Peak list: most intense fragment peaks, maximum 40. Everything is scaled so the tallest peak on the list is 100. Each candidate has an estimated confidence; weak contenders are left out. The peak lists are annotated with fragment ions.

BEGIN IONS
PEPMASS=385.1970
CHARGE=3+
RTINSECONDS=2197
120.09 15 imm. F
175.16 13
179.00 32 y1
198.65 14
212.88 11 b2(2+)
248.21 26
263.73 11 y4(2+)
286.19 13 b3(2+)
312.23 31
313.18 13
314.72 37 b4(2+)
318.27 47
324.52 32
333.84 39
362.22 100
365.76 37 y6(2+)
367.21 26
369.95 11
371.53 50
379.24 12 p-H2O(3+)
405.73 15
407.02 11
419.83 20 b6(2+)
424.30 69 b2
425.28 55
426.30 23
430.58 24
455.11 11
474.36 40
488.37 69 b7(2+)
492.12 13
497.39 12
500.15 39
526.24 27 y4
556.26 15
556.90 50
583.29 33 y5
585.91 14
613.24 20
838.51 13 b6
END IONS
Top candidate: [+229.1629]-GHFGPIHC[+57.0215] (0.98)
Molecular formula: C49[13C]4H77N14[15N]O12S
Precursor error: -0.8 ppm
Share of listed intensity explained: 35%
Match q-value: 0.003
Protein: Serine-threonine kinase receptor-associated protein (STRAP, Q9Y3F4)
Protein positions: 263-270
Protein's organism: Homo sapiens
Neutral mass: 1152.569 Da

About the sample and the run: Biological source: Homo sapiens. Conditions of this sample: fraction: 2. The digesting enzyme was trypsin. Setup: Orbitrap Fusion Lumos, CID. The fragment scans are low resolution (about ±0.5 m/z).